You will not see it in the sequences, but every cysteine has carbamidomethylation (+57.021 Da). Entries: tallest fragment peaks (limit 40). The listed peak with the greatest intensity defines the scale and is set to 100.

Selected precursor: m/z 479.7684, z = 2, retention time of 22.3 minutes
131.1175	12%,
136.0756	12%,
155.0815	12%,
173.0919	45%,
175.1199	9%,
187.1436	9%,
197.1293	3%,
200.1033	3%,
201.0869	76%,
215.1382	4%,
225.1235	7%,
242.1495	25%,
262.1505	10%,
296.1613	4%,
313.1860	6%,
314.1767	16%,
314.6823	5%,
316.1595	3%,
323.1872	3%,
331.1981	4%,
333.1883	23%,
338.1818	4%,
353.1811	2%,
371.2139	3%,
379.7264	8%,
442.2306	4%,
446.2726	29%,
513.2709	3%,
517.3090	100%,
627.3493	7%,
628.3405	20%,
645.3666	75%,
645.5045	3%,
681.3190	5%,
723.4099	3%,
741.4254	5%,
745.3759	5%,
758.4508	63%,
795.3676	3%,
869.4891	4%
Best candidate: AELQALASR
Reliability: confident
Modifications: none; Chemical formula: C40H71N13O14; Theoretical neutral mass: 957.5243 Da; Error: -2.2 ppm; Share of listed intensity explained: 82%; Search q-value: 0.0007; Source protein: C-type lectin domain family 10 member A (Clec10a, P49301); Residues: 83-91; Protein's organism: Rattus norvegicus; Neutral mass: 957.522 Da
Marked peaks: 173.0919: a2, 175.1199: y1, 200.1033: int. QA, 201.0869: b2, 242.1495: int. LQ, 262.1505: y2, 296.1613: b3-18, 313.1860: int. LQA, 316.1595: y3-17, 323.1872: y6^2, 333.1883: y3, 371.2139: y7-17^2, 379.7264: y7^2, 442.2306: b4, 446.2726: y4, 513.2709: b5, 517.3090: y5, 628.3405: y6-17, 645.3666: y6, 741.4254: y7-17, 758.4508: y7, 869.4891: y8-18

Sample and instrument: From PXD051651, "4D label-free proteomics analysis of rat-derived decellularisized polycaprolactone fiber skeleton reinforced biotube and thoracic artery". Derived from Rattus norvegicus. Experimental condition: material: decellularized polycaprolactone fiber reinforced biotube. Enzyme used for proteolysis: trypsin. MS/MS on Orbitrap Fusion, fragmentation by HCD.